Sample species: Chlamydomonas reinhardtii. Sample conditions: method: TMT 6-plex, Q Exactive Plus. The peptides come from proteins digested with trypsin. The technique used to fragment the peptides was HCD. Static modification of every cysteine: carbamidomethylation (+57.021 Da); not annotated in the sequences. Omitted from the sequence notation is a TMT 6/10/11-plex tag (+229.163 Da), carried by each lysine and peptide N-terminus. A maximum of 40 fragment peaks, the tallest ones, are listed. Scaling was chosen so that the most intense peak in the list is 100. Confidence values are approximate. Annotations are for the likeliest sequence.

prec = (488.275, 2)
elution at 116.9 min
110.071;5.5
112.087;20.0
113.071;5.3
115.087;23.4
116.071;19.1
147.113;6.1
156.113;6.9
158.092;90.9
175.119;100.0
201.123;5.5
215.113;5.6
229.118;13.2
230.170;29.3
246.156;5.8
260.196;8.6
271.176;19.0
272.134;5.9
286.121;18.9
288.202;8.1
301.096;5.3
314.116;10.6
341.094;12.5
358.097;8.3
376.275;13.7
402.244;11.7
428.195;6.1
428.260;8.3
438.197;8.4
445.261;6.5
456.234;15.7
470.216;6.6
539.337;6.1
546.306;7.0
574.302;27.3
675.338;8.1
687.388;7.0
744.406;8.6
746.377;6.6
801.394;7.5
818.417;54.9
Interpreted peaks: [(112.087, "imm. R-17"), (158.092, "y(1)-17"), (175.119, "y(1)"), (215.113, "y(2)-17"), (230.170, "whole tag"), (272.134, "y(3)-17"), (402.244, "y(4)"), (445.261, "b(3)"), (546.306, "a(4)"), (574.302, "b(4)"), (675.338, "y(7)"), (687.388, "b(5)"), (744.406, "b(6)")]
Rank 1: AGSELGGR (98%)
Modifications: only the fixed ones
Theoretical neutral mass: 974.5348 Da
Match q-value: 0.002
Precursor neutral mass: 974.535 Da
Residues the ladder does not order: G2-S3